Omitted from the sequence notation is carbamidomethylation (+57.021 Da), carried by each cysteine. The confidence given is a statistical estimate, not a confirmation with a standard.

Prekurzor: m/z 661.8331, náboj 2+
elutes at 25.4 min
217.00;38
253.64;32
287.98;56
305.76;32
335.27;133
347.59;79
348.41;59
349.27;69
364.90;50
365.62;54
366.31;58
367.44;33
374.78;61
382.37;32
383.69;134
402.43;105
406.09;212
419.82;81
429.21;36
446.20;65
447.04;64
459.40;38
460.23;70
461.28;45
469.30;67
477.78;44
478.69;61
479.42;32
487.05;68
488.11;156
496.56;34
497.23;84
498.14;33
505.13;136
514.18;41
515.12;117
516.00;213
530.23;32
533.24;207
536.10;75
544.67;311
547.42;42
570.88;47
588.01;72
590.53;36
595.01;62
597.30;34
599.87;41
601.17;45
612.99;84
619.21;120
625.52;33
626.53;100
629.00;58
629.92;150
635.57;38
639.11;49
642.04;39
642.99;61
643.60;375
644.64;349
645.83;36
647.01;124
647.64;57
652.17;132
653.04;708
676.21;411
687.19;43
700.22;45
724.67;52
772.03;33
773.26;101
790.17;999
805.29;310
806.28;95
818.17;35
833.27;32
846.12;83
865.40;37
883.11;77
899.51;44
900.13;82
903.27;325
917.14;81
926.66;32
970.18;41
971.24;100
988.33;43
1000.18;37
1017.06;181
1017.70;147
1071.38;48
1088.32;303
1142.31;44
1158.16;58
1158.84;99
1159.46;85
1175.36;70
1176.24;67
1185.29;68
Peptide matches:
1) FSANLNGNVAGMK (99%)
Elemental formula: C56H91N17O18S
Precursor error: +5.1 ppm
Bond coverage: 9 of 12
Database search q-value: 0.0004
Source protein: Glutamyl-tRNA(Gln) amidotransferase subunit A (gatA, A0A2T5IMB0)
Location: 246-258
Protein's organism: Trichococcus patagoniensis
Stretches of unproven order: A3-N4, G11-K13
Assigned peaks: 335.27 y3, 406.09 y4, 505.13 y5, 619.21 y6, 676.21 y7, 790.17 y8, 903.27 y9, 1088.32 y11, 544.67 y11^2, 1175.36 y12, 419.82 b4, 533.24 b5, 647.01 b6, 818.17 b8, 917.14 b9, 988.33 b10, 488.11 y5-NH3, 773.26 y8-NH3, 1071.38 y11-NH3, 217.00 b2-H2O, 287.98 b3-H2O, 515.12 b5-H2O, 516.00 b5-NH3, 687.19 b7-NH3, 971.24 b10-NH3, 1159.46 b12-NH3, 653.04 prec-H2O^2

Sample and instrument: Species: Trichococcus patagoniensis. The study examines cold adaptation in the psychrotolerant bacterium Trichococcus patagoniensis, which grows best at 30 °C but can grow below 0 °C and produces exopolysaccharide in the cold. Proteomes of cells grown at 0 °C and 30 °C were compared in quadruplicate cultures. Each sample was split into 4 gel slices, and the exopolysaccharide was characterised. Recorded for this sample: strain: DSM 18806T; material: cells; treatment: growth at 30 °C; extract: French press lysate, in-gel tryptic digest; fraction: gel slice b. Cleavage enzyme: trypsin. Tandem mass spectra were obtained on LTQ Orbitrap by means of CID fragmentation. Fragment masses are of low resolution, good to about 0.5 m/z.